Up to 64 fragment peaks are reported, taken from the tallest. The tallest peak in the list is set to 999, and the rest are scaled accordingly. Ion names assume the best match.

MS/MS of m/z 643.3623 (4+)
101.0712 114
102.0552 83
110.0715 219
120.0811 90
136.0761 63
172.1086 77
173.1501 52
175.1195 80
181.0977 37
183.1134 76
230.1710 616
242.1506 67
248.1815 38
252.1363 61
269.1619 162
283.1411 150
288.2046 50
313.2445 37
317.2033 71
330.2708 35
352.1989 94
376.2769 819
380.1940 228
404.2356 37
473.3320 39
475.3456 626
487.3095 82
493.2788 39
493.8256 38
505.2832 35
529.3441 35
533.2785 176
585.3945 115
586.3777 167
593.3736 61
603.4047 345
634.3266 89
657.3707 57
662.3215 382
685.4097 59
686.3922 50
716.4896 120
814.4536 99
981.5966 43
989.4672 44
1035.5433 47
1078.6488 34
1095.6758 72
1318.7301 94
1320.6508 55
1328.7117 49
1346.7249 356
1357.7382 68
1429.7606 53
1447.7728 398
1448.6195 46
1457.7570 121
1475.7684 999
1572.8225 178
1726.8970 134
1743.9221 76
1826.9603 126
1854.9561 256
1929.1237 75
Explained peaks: 101.0712 is imm(Q) | 102.0552 is imm(E) | 230.1710 is tag ion | 242.1506 is int QL | 252.1363 is int PPG | 283.1411 is int PGQ | 317.2033 is b1 | 376.2769 is y1 | 380.1940 is int PPGQ | 404.2356 is b2 | 475.3456 is y2 | 487.3095 is int EK[TMT6plex] | 493.2788 is int PPGQL | 505.2832 is a3 | 533.2785 is b3 | 585.3945 is y3-H2O | 586.3777 is y3-NH3 | 603.4047 is y3 | 634.3266 is a4 | 662.3215 is b4 | 685.4097 is int PTEK[TMT6plex] | 716.4896 is y4 | 814.4536 is int PTEK[TMT6plex]E | 981.5966 is y7-NH3 | 989.4672 is b7 | 1078.6488 is y8-NH3 | 1095.6758 is y8 | 1318.7301 is a8 | 1328.7117 is b8-H2O | 1346.7249 is b8 | 1447.7728 is a9 | 1457.7570 is b9-H2O | 1475.7684 is b9 | 1572.8225 is b10 | 1726.8970 is b12 | 1826.9603 is a13 | 1854.9561 is b13
Best hit: [TMT6plex]-SSEEPTEK[TMT6plex]EPPGQLQVK[TMT6plex] (0.99)
Mods: a TMT 6/10/11-plex tag on the N-terminus, a TMT 6/10/11-plex tag on K8 and a TMT 6/10/11-plex tag on K17 | Error: -0.3 ppm | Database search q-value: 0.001 | Order not shown by the fragments: P5-E7, P11-G12

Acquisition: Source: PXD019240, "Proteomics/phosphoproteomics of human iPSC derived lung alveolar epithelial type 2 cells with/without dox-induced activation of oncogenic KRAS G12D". The sample originates from Homo sapiens. Sample conditions: strain: iPSC line with NKX2-1 GFP and SFTPC tdTomato reporters; material: iPSC-derived alveolar epithelial type 2 cells; genotype: doxycycline-inducible KRAS G12D in AAVS1; extract: whole proteome; tmt mix: doxycycline vs vehicle. Digested with trypsin. Spectrometer: Q Exactive HF-X. The peak lists were processed by MaxQuant, which moves fragments of known charge to their 1+ m/z.